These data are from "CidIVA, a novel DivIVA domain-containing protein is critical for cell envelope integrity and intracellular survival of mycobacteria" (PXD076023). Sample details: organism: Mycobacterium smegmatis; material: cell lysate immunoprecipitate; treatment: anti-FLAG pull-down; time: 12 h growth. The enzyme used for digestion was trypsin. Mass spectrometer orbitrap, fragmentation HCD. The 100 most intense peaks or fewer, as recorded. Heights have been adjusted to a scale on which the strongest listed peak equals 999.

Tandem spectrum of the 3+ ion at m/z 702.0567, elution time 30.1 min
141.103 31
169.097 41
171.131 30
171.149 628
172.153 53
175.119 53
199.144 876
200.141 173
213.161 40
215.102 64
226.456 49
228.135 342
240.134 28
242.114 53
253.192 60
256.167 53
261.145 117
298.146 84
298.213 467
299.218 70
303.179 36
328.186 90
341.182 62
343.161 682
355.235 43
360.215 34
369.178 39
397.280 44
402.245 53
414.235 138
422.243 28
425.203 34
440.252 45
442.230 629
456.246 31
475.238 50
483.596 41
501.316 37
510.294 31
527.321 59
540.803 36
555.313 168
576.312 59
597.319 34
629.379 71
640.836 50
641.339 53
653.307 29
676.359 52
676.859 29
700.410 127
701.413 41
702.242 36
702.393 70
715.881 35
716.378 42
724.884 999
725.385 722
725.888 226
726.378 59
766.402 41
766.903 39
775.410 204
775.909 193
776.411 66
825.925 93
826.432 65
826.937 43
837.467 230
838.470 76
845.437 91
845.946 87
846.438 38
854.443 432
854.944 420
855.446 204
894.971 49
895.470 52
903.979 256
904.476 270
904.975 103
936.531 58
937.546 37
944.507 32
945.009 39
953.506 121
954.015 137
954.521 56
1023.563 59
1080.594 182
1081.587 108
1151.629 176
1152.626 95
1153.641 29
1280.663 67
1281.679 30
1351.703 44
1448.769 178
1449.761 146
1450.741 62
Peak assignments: 724.884 (y14(2+)), 199.144 (b2), 725.385 (y14(2+) isotope), 171.149 (a2), 298.213 (b3), 854.443 (y17(2+)), 854.944 (y17(2+) isotope), 228.135 (internal QV), 904.476 (y18(2+) isotope), 903.979 (y18(2+)), 837.467 (y7), 725.888 (y14(2+) 2nd isotope), 855.446 (y17(2+) 2nd isotope), 775.410 (y15(2+)), 775.909 (y15(2+) isotope), 1080.594 (y10), 1448.769 (y14), 1151.629 (y11), 200.141 (internal QV-CO), 1449.761 (y14 isotope), 954.015 (y19(2+) isotope), 700.410 (y6), 953.506 (y19(2+)), 904.975 (y18(2+) 2nd isotope), 1152.626 (y11 isotope), 825.925 (y16(2+)), 845.437 (y17-H2O(2+)), 845.946 (y17-H2O(2+) isotope), 838.470 (y7 isotope), 629.379 (y5), 299.218 (b3 isotope), 1280.663 (y12), 776.411 (y15(2+) 2nd isotope), 826.432 (y16(2+) isotope), 1023.563 (y9), 576.312 (y11(2+)), 936.531 (y8), 954.521 (y19(2+) 2nd isotope), 641.339 (y12(2+) isotope), 175.119 (y1), 256.167 (internal VVG), 402.245 (y3), 172.153 (a2 isotope), 676.359 (y13(2+)), 895.470 (y18-H2O(2+) isotope), 640.836 (y12(2+)), 894.971 (y18-H2O(2+)), 1351.703 (y13), 397.280 (b4), 355.235 (internal VVVG), 826.937 (y16(2+) 2nd isotope), 716.378 (y14-NH3(2+)), 169.097 (internal PA), 766.402 (y15-H2O(2+)), 701.413 (y6 isotope), 369.178 (internal PAEA), 945.009 (y19-H2O(2+) isotope), 766.903 (y15-H2O(2+) isotope), 501.316 (y4), 540.803 (y10(2+)), 303.179 (y2), 715.881 (y14-H2O(2+)), 944.507 (y19-H2O(2+)), 141.103 (internal PA-CO), 676.859 (y13(2+) isotope)
Peptide: VVVVGTTPAEAGSVHAQVVQR
Estimated probability: 0.99
Modifications: none | Chemical formula: C91H154N28O29 | Mass error: +2.2 ppm | Measured neutral mass: 2103.148 Da | Residues the ladder does not order: none